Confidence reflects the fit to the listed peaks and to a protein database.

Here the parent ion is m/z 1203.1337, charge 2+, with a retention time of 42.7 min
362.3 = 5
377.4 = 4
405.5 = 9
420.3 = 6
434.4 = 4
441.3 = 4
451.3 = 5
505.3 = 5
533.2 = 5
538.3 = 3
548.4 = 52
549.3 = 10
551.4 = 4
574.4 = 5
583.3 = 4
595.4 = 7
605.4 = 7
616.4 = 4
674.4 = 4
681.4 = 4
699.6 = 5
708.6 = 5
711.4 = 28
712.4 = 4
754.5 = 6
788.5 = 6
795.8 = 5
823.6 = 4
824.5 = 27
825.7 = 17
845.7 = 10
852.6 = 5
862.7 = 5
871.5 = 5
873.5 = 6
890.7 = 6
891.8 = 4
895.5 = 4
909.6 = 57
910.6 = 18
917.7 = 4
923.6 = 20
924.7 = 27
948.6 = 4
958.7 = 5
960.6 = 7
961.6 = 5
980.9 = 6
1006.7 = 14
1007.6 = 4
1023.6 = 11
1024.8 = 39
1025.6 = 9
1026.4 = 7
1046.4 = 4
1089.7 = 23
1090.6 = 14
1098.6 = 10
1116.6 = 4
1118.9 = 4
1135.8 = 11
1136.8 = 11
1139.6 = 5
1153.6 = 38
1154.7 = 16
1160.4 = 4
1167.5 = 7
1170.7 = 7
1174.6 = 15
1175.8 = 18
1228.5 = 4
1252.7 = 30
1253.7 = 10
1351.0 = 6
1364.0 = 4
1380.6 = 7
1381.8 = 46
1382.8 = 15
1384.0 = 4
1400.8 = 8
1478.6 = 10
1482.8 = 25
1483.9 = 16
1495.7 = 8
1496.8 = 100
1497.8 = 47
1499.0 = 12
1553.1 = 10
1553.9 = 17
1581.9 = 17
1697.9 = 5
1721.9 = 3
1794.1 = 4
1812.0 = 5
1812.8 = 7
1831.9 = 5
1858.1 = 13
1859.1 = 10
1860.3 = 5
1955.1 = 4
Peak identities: nothing assigned
First choice: unassigned
Precursor neutral mass: 2404.253 Da

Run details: The biological material was derived from Rattus rattus. The sample: material: INS-1E insulinoma cells; strain: INS-1E. Cleavage enzyme: trypsin. Fragment spectra were generated by CID and measured on LTQ Orbitrap Velos. Fragment m/z values are accurate only to about 0.5.